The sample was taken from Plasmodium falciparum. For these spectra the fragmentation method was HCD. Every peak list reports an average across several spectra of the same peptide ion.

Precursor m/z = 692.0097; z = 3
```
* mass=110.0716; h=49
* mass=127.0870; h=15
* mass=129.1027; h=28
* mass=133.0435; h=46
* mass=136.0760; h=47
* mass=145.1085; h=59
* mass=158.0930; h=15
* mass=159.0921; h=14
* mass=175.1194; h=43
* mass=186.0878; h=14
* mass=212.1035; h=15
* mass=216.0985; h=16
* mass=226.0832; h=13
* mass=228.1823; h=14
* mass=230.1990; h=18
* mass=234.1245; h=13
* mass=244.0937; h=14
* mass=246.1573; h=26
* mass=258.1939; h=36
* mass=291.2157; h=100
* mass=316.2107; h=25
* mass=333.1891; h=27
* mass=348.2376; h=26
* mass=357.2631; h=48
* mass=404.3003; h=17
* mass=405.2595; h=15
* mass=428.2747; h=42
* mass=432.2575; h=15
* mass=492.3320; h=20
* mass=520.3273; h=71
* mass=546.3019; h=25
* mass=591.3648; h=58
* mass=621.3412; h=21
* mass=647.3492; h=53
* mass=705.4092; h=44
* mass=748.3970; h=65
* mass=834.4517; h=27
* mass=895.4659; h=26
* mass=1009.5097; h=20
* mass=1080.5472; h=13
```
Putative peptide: [+144.1021]-LVYANEC[+57.0215]ANFTTNVSAR 99%
Modifications: an iTRAQ 4-plex tag on the N-terminus and carbamidomethylation on C7
Monoisotopic mass: 2073.0071 Da
Backbone bonds with an ion: 16 of 16
Peak annotations: y1 = 175.12 | y2 = 246.16 | y3 = 333.19 | y4 = 432.26 | y5 = 546.30 | y6 = 647.35 | y7 = 748.40 | y8 = 895.47 | y9 = 1009.51 | y10 = 1080.55 | b1 = 258.19 | b2 = 357.26 | b3 = 520.33 | b4 = 591.36 | b5 = 705.41 | b6 = 834.45 | y1-NH3 = 158.09 | a1 = 230.20 | a3 = 492.33 | internal AN = 186.09 | internal TN = 216.10 | internal NE-H2O = 226.08 | internal NE = 244.09 | immonium C(cam) = 133.04 | immonium Y = 136.08 | tag ion = 145.11